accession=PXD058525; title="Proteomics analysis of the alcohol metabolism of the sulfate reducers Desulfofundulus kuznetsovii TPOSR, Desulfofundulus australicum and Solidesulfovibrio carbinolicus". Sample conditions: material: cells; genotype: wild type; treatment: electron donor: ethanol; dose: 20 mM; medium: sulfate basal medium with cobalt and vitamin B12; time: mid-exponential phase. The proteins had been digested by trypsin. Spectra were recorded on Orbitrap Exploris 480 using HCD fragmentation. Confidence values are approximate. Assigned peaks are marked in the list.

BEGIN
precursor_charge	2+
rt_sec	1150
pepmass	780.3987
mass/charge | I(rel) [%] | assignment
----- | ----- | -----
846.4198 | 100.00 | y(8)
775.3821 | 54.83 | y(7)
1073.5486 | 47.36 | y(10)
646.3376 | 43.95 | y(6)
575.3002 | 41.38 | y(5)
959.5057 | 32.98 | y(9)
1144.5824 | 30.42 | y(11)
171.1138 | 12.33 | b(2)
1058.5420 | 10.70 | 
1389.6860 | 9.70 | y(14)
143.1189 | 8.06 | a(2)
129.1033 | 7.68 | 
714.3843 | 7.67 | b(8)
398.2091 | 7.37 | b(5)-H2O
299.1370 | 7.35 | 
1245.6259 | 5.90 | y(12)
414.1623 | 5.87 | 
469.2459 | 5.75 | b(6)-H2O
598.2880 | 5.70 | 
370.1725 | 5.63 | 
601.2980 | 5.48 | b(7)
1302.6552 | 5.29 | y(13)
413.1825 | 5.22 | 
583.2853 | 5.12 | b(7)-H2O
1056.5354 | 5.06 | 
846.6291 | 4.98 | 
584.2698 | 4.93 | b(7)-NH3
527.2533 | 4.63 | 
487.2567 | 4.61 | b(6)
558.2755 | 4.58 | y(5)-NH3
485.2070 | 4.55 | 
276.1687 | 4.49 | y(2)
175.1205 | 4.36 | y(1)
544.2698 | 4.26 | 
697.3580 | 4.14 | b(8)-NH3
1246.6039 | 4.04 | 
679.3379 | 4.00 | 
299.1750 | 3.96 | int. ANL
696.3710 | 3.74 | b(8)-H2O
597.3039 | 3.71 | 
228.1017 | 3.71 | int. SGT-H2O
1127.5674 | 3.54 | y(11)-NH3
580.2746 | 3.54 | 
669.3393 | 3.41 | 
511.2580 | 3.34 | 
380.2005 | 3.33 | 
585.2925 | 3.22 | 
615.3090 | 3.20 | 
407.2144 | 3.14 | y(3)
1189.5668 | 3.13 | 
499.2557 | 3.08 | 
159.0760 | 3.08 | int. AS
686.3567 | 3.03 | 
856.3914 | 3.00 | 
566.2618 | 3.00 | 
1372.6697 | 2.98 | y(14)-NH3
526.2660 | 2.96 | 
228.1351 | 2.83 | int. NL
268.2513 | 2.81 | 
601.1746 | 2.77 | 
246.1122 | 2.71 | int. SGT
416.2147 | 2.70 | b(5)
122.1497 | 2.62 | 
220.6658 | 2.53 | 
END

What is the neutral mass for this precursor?
Taking the proton mass 1.00728 off the m/z and then multiplying by 2 gives 1558.783 Da.

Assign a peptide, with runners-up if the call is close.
{"VASGTANLAEAPAMTR": "99%"}

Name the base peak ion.
Ion y(8) is the peak at m/z 846.4198: the last 8 residues (AEAPAMTR), charge 1+.

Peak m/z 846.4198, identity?
Peak m/z 846.4198 -> y(8): the last 8 residues (AEAPAMTR), charge 1+.

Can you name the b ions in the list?
b2, b5, b6, b7 and b8.